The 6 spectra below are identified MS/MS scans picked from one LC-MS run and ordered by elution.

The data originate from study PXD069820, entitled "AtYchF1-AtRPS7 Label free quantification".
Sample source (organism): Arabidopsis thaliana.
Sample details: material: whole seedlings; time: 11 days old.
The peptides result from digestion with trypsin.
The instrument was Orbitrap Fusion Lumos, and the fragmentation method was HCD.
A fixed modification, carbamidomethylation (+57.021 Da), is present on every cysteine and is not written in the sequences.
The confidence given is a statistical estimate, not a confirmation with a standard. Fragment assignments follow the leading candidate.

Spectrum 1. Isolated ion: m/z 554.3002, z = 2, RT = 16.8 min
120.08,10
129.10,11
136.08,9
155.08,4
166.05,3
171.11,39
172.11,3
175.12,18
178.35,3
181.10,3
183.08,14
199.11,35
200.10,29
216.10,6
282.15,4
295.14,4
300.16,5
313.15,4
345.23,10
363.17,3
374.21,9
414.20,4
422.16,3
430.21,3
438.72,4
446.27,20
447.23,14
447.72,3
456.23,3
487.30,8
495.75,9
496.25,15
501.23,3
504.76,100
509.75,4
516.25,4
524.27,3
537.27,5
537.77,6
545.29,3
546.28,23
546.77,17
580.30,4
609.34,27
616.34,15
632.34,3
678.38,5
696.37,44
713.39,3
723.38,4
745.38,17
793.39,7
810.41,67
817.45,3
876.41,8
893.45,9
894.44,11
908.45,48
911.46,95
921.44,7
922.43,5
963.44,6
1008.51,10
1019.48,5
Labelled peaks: 175.12: y(1), 678.38: y(6), 430.21: b(4), 713.39: b(7), 696.37: b(7)-17, 545.29: prec-18(2+), 136.08: imm Y
Peptide candidates:
1. GRTDLVAYGR (strong, 85%)
2. something else (very weak, 15%)
Chemical formula: C47H78N16O15
Calculated mass: 1106.5833 Da
Probably co-isolated: AQYEEIAQR [z=2] - 200.10: b(2), 363.17: b(3), 374.21: y(3), 487.30: y(4), 616.34: y(5), 745.38: y(6), 908.45: y(7)

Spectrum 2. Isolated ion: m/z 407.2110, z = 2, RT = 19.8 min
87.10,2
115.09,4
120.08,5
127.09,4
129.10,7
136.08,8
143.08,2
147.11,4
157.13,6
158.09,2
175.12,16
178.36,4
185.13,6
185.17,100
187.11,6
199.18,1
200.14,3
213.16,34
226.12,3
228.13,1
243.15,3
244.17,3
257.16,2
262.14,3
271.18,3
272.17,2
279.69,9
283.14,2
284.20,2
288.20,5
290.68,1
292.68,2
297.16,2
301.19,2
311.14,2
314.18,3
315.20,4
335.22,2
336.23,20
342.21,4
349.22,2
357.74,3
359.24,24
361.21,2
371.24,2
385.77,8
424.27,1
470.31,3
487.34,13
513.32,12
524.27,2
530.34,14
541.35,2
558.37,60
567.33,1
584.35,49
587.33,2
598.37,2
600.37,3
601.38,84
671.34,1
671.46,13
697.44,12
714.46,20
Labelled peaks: 147.11: y(1), 262.14: y(2), 361.21: y(3), 524.27: y(4), 671.34: y(5), 143.08: b(2), 129.10: y(1)-18, 115.09: a(2), 120.08: imm F, 136.08: imm Y
Peptide candidates:
1. AAFYVDK (strong, 90%)
Chemical formula: C39H56N8O11
Calculated mass: 812.4069 Da

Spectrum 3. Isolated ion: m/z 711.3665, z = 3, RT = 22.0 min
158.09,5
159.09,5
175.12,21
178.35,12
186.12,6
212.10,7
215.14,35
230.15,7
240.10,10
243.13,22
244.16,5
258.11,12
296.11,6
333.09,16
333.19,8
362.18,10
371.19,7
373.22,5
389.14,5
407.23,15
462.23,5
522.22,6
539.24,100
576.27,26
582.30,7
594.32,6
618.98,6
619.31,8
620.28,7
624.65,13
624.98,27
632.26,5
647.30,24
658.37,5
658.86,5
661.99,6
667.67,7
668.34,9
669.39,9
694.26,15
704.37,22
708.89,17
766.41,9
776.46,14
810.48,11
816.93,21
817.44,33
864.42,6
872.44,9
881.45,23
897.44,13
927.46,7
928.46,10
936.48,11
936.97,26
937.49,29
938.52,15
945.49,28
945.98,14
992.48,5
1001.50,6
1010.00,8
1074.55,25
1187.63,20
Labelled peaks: 175.12: y(1), 333.19: y(3), 462.23: y(4), 576.27: y(5), 704.37: y(6), 817.44: y(7), 1074.55: y(9), 1187.63: y(10), 594.32: y(10)(2+), 658.37: y(11)(2+), 708.89: y(12)(2+), 766.41: y(13)(2+), 816.93: y(14)(2+), 881.45: y(15)(2+), 1010.00: y(17)(2+), 243.13: b(2), 371.19: b(3), 158.09: y(1)-17, 872.44: y(15)-18(2+), 936.48: y(16)-18(2+), 936.97: y(16)-17(2+), 1001.50: y(17)-17(2+), 215.14: a(2), 230.15: internal-TK, 240.10: internal-EQ-18, 258.11: internal-EQ
Peptide candidates:
1. LEQETDTKIEQLKNEASR (very strong, 99%)
Chemical formula: C88H150N26O35
Calculated mass: 2131.0757 Da

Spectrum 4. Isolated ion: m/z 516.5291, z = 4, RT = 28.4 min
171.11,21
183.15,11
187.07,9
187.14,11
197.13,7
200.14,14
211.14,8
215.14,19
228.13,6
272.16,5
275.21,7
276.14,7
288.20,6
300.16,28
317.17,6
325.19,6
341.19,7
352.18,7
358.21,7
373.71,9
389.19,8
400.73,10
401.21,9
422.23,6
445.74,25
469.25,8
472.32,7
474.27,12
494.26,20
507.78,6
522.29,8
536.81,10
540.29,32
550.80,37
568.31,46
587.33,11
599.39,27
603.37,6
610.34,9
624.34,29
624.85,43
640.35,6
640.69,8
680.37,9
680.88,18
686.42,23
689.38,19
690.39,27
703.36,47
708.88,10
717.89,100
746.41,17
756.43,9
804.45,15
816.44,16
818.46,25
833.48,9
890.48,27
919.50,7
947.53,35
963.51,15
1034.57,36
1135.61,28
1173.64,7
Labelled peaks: 341.19: y(3), 469.25: y(4), 540.29: y(5), 703.36: y(6), 352.18: y(6)(2+), 816.44: y(7), 963.51: y(8), 1173.64: y(10), 587.33: y(10)(2+), 640.35: y(18)(3+), 389.19: b(9)(2+), 445.74: b(10)(2+), 494.26: b(11)(2+), 550.80: b(12)(2+), 624.34: b(13)(2+), 680.88: b(14)(2+), 358.21: internal-PIF, 640.69: y(18)(3+) iso1
Peptide candidates:
1. GSGGGRPHALPIFLYAQGHK (very strong, 99%)
Chemical formula: C94H143N29O24
Calculated mass: 2062.0861 Da
Probably co-isolated: IGEITSGGFSPNLKK [z=3] - 171.11: b(2), 275.21: y(2), 300.16: b(3), 599.39: y(5), 686.42: y(6), 947.53: y(9), 1034.57: y(10), 1135.61: y(11)

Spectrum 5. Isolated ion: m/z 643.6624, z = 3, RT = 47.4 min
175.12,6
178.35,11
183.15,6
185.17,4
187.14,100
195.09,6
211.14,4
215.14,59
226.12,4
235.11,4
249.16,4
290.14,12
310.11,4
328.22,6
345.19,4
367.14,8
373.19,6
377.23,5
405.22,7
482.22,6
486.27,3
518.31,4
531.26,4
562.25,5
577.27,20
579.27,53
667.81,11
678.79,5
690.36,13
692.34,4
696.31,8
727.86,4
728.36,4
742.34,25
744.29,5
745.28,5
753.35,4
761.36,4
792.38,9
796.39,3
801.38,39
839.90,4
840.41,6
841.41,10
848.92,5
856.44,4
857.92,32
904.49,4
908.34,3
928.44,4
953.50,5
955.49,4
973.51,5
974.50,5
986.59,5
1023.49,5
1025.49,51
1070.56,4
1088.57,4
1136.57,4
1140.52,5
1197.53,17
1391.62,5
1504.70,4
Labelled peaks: 175.12: y(1), 482.22: y(3), 579.27: y(4), 290.14: y(4)(2+), 742.34: y(5), 841.41: y(6), 928.44: y(7), 1025.49: y(8), 1140.52: y(9), 1197.53: y(10), 667.81: y(11)(2+), 1391.62: y(12), 696.31: y(12)(2+), 1504.70: y(13), 801.38: y(14)(2+), 857.92: y(15)(2+), 215.14: b(2), 328.22: b(3), 904.49: b(9), 1088.57: b(11), 562.25: y(4)-17, 792.38: y(14)-18(2+), 848.92: y(15)-18(2+), 1070.56: b(11)-18, 187.14: a(2), 183.15: internal-LP-28, 195.09: internal-GH, 211.14: internal-LP, 310.11: internal-HGD, 367.14: internal-GHGD, 405.22: internal-PLGH, 577.27: internal-PLGHGD
Peptide candidates:
1. TILPLGHGDPSVYPCFR (very strong, 99%)
Chemical formula: C88H133N23O24S
Calculated mass: 1927.9615 Da

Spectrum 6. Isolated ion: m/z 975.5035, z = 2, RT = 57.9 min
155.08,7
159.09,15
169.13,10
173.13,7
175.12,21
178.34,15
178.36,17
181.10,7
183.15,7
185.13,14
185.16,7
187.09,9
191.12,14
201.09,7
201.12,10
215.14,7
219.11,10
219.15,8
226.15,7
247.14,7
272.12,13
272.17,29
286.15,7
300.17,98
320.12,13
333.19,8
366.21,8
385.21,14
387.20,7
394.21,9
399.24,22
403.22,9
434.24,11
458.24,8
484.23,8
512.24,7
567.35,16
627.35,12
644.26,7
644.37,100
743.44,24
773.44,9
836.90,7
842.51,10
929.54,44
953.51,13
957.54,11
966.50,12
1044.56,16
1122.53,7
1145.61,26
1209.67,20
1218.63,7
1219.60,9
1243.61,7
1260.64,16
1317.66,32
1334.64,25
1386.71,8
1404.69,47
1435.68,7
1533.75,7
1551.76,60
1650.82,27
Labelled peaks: 175.12: y(1), 333.19: y(3), 434.24: y(4), 644.37: y(6), 743.44: y(7), 842.51: y(8), 929.54: y(9), 1044.56: y(10), 1145.61: y(11), 1260.64: y(12), 1317.66: y(13), 1404.69: y(14), 1551.76: y(15), 1650.82: y(16), 300.17: b(2), 399.24: b(3), 627.35: y(6)-17, 1243.61: y(12)-17, 1533.75: y(15)-18, 272.17: a(2), 966.50: prec-18(2+), 215.14: internal-IT, 219.15: internal-VF-28, 247.14: internal-VF, 286.15: internal-WV, 159.09: imm W
Peptide candidates:
1. IWVFSGDTDSVVPITGTR (very strong, 99%)
Chemical formula: C88H136N22O28
Calculated mass: 1948.9894 Da